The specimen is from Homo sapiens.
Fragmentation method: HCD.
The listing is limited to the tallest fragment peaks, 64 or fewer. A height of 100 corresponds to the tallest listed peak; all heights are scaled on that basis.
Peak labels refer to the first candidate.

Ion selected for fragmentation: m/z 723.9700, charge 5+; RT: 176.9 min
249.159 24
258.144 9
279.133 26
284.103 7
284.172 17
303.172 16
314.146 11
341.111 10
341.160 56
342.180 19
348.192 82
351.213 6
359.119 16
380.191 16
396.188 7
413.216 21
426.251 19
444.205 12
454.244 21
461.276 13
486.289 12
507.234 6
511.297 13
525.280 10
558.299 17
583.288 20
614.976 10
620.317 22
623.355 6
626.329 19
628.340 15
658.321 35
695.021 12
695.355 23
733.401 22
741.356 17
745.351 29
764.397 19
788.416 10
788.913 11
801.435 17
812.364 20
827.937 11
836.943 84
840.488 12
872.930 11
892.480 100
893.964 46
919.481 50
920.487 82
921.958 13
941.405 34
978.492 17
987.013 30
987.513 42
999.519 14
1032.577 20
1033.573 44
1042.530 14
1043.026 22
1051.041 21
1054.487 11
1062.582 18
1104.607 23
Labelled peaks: 284.172 y2; 511.297 y4; 626.329 y5; 741.356 y6; 788.416 y13++; 836.943 y14++; 558.299 y14+++; 893.964 y15++; 987.013 y16++; 1051.041 y17++; 348.192 b3; 461.276 b4; 801.435 b7; 827.937 y14-H2O++; 978.492 y16-NH3++; 1042.530 y17-NH3++; 341.111 internal END-H2O; 341.160 internal PGW; 351.213 internal PPR; 359.119 internal END; 454.244 internal IPGW; 583.288 internal PGWIE; 788.913 y13++ isotope; 987.513 y16++ isotope; 1043.026 y17-NH3++ isotope
Top hit: ALYIPGWIENDEIQWNPPRPEINKDDVQHK selected as M+1
Conf.: 0.90
PTMs: none | Molecular formula: C164H244N44O49 | Theoretical neutral mass: 3613.7954 Da | Matched intensity: 42% | Observed mass: 3614.814 Da (M+1 peak) | Order taken from the database: A1-Y3, P5-W7, I8-I13, P18-K24, V27-Q28, H29-K30